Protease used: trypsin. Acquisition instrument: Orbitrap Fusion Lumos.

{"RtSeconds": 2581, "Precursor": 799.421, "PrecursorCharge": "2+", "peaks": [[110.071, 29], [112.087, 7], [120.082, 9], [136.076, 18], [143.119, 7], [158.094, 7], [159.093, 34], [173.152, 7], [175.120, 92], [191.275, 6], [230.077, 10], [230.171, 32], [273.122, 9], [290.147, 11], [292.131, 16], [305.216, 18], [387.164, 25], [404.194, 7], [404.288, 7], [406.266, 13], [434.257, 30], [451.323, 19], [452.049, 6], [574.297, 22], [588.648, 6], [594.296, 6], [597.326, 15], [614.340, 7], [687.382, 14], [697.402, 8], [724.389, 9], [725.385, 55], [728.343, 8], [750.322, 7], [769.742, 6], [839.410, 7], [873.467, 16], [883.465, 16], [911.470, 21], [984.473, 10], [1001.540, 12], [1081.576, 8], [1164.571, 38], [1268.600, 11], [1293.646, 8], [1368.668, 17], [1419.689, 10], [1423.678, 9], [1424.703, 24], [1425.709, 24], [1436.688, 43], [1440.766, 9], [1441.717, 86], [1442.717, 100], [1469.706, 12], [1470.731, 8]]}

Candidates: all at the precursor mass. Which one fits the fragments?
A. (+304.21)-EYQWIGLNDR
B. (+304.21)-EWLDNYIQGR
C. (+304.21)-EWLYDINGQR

It is A, (+304.21)-EYQWIGLNDR.

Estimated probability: 0.99
Assignments: 112.087: imm R-NH3, 136.076: imm Y, 158.094: y1-NH3, 159.093: imm W, 175.120: y1, 230.077: int. ND, 273.122: y2-NH3, 290.147: y2, 292.131: int. YQ, 305.216: cleaved tag, 387.164: y3-NH3, 404.194: y3, 406.266: a1, 434.257: b1, 574.297: y5, 597.326: b2, 687.382: y6, 697.402: a3, 725.385: b3, 873.467: y7, 883.465: a4, 911.470: b4, 984.473: y8-NH3, 1001.540: y8, 1081.576: b6, 1164.571: y9